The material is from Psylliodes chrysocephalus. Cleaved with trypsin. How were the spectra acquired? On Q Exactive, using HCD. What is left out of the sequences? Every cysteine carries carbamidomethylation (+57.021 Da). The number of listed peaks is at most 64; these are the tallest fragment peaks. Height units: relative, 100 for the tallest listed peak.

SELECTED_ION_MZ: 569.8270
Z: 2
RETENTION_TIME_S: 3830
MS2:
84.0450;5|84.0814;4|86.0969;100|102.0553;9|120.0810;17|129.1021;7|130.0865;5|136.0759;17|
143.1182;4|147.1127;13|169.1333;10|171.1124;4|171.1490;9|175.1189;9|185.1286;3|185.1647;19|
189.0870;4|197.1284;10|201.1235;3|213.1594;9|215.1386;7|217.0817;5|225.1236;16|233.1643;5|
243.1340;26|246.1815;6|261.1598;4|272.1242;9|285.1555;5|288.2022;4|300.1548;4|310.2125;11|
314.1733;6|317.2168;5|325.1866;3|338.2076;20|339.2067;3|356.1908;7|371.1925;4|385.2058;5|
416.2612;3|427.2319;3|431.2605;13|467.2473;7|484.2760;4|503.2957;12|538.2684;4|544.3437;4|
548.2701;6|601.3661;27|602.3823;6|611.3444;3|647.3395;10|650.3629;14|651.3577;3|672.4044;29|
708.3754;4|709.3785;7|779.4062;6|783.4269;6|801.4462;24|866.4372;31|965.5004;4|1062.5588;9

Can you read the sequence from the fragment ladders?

The precursor, m/z 569.8270 with charge state 2+, has neutral mass 1137.639 Da.

We read the y series from the C-terminus, starting from water plus a proton (19.018):
y1 147.1127: +128.0949 = K
y2 246.1815: +99.0688 = V
y3 317.2168: +71.0353 = A
y4 431.2605: +114.0437 = N
y5 544.3437: +113.0832 = L/I
y6 601.3661: +57.0224 = G
y7 672.4044: +71.0383 = A
y8 801.4462: +129.0418 = E
Spacing between the final y ion and MH+: 337.20 = an open gap

The b ions, taken from the N-terminus, build up from a proton (1.007):
b? 225.1236: +224.1163 = an open gap
b? 338.2076: +113.0840 = L/I
b? 467.2473: +129.0397 = E

Combined: <224.1163>LEAGLNAVK. These steps give only the mass of each gap. Leu and Ile weigh the same, so both are written L.

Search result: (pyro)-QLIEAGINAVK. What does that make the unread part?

Gap 224.1163 -> (pyro)-QL (224.116)
Calculated mass 1137.639 Da; observed 1137.639 Da.

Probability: 0.99
Peak assignments: y1 147.1127, y2 246.1815, y3 317.2168, y4 431.2605, y5 544.3437, y6 601.3661, y7 672.4044, y8 801.4462, b2 225.1236, b3 338.2076, b4 467.2473, y1-H2O 129.1021, y1-NH3 130.0865, y8-H2O 783.4269, a1 84.0450, a2 197.1284, a3 310.2125, int(GI-CO) 143.1182, int(GI) 171.1124, int(IE-CO) 215.1386, int(IE) 243.1340, int(GIN) 285.1555, int(IEA) 314.1733, int(AGIN) 356.1908, int(IEAG) 371.1925, immonium K-NH3 84.0814, immonium L/I 86.0969, immonium E 102.0553